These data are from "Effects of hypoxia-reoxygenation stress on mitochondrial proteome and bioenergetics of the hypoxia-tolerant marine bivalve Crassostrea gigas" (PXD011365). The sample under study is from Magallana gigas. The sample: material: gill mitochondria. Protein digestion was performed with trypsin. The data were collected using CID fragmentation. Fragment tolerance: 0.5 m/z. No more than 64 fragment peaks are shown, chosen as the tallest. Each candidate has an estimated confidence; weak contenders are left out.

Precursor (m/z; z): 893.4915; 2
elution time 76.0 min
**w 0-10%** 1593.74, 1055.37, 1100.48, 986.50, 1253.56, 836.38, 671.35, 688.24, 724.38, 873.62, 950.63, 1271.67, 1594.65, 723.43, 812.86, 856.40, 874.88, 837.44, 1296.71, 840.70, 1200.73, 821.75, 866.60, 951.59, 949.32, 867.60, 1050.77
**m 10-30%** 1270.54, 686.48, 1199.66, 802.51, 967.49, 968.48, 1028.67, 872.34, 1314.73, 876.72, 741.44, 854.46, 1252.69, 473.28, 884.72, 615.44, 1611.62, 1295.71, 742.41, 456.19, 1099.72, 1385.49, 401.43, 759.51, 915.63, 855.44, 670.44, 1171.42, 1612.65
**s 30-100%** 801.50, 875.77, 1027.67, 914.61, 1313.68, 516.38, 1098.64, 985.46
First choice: GSTNINTALIDAVDLLR
Match probability: 0.99
PTMs: none; Molecular formula: C76H132N22O27; Precursor mass error: +2.9 ppm; Explained intensity: 73%; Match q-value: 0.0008; Measured neutral mass: 1784.968 Da
Interpreted peaks: 801.50 y7, 1027.67 y9, 914.61 y8, 1313.68 y12, 516.38 y4, 1098.64 y10, 985.46 b10, 1270.54 b13, 686.48 y6, 1199.66 y11, 802.51 y7 isotope, 967.49 b10-H2O, 1028.67 y9 isotope, 872.34 b9, 1314.73 y12 isotope, 741.44 b8-H2O, 854.46 b9-H2O, 1252.69 b13-H2O, 473.28 b5, 884.72 prec-H2O++, 615.44 y5, 1295.71 y12-H2O, 456.19 b5-NH3, 1099.72 y10 isotope, 401.43 y3, 759.51 b8, 915.63 y8 isotope, 670.44 b7-H2O, 1171.42 b12, 1593.74 b16-H2O, 986.50 b10 isotope, 1253.56 b13-H2O isotope, 688.24 b7, 1271.67 b13 isotope, 1594.65 b16-H2O isotope, 1200.73 y11 isotope, 821.75 y15++